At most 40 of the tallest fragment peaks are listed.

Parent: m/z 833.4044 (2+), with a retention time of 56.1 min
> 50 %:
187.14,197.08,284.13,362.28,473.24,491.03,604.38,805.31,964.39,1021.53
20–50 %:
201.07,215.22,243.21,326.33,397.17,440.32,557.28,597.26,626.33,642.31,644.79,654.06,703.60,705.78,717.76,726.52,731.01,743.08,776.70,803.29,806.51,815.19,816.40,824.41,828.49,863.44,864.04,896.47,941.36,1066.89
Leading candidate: LTSLDDGTC[Carbamidomethyl]VLESQK - 99%
PTMs: carbamidomethylation on C9
Backbone bonds with an ion: 8 of 14
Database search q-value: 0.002
Protein: Histidine protein methyltransferase 1 homolog (Mettl18, Q9CZ09)
Protein positions: 17-31
Species: Mus musculus
Neutral mass: 1664.794 Da
Order not fixed by the main ion series: L1-T2, S3-L4, L11-E12, S13-K15
Ion assignments:
  362.28 y3
  604.38 y5
  703.60 y6
  863.44 y7
  964.39 y8
  1021.53 y9
  626.33 y11^2+
  726.52 y13^2+
  215.22 b2
  803.29 b8
  197.08 b2-H2O
  284.13 b3-H2O
  397.17 b4-H2O
  187.14 a2
  824.41 precursor-H2O^2+

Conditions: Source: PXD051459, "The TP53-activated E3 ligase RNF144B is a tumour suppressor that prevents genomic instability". The sample under study is from Mus musculus. Enzyme used for proteolysis: trypsin. These are HCD spectra acquired on Orbitrap Eclipse. Fragment masses are of low resolution, good to about 0.5 m/z.